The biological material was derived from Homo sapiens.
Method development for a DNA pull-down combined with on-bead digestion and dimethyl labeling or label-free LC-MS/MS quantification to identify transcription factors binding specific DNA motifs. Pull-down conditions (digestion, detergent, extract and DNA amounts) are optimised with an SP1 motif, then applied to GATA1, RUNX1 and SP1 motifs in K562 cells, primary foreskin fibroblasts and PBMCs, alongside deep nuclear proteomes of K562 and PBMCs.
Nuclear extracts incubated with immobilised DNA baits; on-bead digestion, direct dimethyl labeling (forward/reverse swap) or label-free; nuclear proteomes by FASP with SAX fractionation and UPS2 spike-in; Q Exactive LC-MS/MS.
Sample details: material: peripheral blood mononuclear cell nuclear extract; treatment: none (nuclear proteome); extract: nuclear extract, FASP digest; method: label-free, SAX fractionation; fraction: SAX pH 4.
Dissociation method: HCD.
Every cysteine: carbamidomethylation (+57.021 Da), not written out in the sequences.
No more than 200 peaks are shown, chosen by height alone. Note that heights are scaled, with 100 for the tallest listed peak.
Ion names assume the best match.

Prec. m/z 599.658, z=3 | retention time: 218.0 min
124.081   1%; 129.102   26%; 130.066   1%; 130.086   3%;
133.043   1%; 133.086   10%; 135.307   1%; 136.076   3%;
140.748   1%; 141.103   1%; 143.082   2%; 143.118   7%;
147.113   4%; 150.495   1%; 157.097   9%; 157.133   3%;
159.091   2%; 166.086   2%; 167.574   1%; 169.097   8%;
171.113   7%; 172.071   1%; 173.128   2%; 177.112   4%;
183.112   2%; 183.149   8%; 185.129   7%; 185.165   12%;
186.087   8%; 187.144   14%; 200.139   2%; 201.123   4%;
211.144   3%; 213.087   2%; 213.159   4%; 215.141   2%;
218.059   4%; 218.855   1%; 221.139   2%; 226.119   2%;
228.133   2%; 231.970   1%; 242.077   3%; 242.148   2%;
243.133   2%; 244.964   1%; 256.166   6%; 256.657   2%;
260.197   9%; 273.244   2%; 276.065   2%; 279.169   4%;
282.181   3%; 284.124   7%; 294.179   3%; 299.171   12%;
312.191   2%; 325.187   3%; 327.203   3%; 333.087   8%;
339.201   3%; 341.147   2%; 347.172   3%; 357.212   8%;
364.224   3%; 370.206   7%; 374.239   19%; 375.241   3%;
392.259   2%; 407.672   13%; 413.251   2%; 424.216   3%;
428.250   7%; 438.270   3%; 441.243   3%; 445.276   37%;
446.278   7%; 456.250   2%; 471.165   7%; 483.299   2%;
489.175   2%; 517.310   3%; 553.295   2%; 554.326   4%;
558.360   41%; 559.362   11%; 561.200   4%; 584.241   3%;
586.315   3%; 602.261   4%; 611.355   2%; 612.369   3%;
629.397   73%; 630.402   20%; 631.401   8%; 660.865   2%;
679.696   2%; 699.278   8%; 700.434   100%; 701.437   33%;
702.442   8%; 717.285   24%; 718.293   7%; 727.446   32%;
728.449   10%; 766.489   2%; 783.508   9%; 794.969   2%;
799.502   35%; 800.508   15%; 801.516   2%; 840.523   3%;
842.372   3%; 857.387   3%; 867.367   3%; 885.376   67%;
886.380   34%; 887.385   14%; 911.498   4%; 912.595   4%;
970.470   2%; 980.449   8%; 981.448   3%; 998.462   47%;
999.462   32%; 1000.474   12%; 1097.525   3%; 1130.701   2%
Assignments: y7 700.43; y6 629.40; b9 885.38; b10 998.46; y5 558.36; y4 445.28; y8 799.50; b9 isotope 886.38; y7 isotope 701.44; b10 isotope 999.46; a2 129.10; b7 717.29; y6 isotope 630.40; y3 374.24; y8 isotope 800.51; b9 2nd isotope 887.39; b10 2nd isotope 1000.47; internal LV-28 185.17; internal IAN 299.17; y5 isotope 559.36; y2 260.20; b2 157.10; b10-18 980.45; internal GCD 333.09; y3-17 357.21; b7-18 699.28; y6 2nd isotope 631.40; internal PA 169.10; internal AN 186.09; y7 2nd isotope 702.44; b7 isotope 718.29; internal DPA 284.12; internal VA 171.11; internal VA-28 143.12; internal AIAN 370.21; y4 isotope 446.28; y4-17 428.25; internal AL 185.13; b5-18 471.17; internal AAI 256.17; y1 147.11; internal LV 213.16; internal GC 218.06; b6 602.26; y9 912.60; b9-18 867.37; internal PAL 282.18; y1-17 130.09; internal AL-28 157.13; b10-18 isotope 981.45; internal AAIA 327.20; y3 isotope 375.24; y6-17 612.37; b11 1097.53; b5 489.18; y8 2nd isotope 801.52; a10 970.47; internal CD 276.07; internal AA 143.08; internal NL-28 200.14; internal DP 213.09; internal VAA 242.15; internal NL 228.13; Imm-C(cam) 133.04; internal PA-28 141.10
Putative peptide: GVGCDIDPALVAAIANLK (prob. 99%)
Molecular formula: C78H133N21O25S | Calculated monoisotopic mass: 1795.9502 Da | Matched intensity: 79% | Protein: Nck-associated protein 1-like (NCKAP1L, P55160) | Residues: 967-984 | Taxon: Homo sapiens